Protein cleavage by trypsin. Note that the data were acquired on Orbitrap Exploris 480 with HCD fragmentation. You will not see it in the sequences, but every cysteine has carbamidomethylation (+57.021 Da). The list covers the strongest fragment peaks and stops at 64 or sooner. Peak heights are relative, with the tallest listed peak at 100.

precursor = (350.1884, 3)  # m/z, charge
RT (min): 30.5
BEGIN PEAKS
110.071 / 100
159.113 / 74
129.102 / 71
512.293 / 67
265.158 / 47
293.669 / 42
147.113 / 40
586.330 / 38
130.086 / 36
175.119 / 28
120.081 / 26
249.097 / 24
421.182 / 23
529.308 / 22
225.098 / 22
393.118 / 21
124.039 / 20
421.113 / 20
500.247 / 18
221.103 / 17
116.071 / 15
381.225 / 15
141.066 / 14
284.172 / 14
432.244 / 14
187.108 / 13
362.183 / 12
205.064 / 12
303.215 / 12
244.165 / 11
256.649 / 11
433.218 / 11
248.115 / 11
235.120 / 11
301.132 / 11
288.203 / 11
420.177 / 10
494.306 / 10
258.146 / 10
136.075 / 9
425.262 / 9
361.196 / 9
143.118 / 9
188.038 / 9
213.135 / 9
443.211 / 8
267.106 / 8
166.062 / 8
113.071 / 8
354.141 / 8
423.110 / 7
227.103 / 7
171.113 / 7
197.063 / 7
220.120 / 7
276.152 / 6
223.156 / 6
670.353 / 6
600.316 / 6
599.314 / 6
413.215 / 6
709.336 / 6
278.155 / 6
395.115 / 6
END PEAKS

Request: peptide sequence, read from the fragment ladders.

The precursor m/z of 350.1884 at charge 3+ translates to a neutral mass of 1047.543 Da.

y ladder as read from the C-terminus, with water plus a proton (19.018) as the base:
y1 147.113: +128.095 = K
y2 276.152: +129.039 = E
y3 413.215: +137.063 = H
y4 500.247: +87.032 = S
y5 599.314: +99.067 = V
y6 670.353: +71.039 = A
Gap from the last y ion to MH+: 378.20 = an open gap

The steps fix {378.20}AVSHEK, where a mass stands for residues that they leave open.

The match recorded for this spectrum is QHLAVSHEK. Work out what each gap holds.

Gap 378.20 -> QHL (378.202)
Whole peptide: calculated 1047.546 Da, measured 1047.543.

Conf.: 99%
Matched peaks: 147.113 [y(1)], 276.152 [y(2)], 413.215 [y(3)], 500.247 [y(4)], 599.314 [y(5)], 670.353 [y(6)], 129.102 [y(1)-H2O], 130.086 [y(1)-NH3], 258.146 [y(2)-H2O], 248.115 [b(2)-H2O], 249.097 [b(2)-NH3], 361.196 [b(3)-H2O], 362.183 [b(3)-NH3], 433.218 [b(4)-NH3], 443.211 [b(8)-NH3(2+)], 354.141 [int. SHE], 110.071 [immonium H]